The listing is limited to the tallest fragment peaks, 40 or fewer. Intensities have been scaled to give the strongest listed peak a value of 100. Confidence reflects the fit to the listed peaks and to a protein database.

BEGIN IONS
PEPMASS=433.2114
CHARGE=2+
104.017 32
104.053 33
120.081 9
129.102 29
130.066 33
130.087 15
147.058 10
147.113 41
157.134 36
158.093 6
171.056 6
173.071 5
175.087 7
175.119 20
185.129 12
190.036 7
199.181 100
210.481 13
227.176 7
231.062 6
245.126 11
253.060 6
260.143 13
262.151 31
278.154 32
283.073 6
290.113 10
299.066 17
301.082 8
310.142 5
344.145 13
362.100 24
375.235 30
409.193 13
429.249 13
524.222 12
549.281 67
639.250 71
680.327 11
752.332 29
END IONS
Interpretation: LIDDMMK [99%]
PTMs: none
Monoisotopic mass: 864.4085 Da
Precursor error: -0.3 ppm
Backbone bonds with an ion: 6 of 6
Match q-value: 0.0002
Protein: Bifunctional cytochrome P450/NADPH--P450 reductase 2 (cypB, O08336)
Observed mass: 864.408 Da
Residues whose order the peaks leave open: none
Peak identities: 104.053 (imm(M)); 129.102 (y1-H2O); 130.087 (y1-NH3); 147.113 (y1); 199.181 (a2); 227.176 (b2); 231.062 (DD internal); 260.143 (y2-H2O); 278.154 (y2); 344.145 (IDD internal); 362.100 (DDM internal); 409.193 (y3); 524.222 (y4); 639.250 (y5); 752.332 (y6)

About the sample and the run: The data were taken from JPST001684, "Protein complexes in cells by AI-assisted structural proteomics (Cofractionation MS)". Biological source: Bacillus subtilis subsp. subtilis str. 168. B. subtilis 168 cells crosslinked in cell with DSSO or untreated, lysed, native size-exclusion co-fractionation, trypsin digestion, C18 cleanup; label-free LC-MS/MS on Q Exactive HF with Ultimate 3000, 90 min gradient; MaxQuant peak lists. Experimental condition: strain: 168. The protease used was trypsin.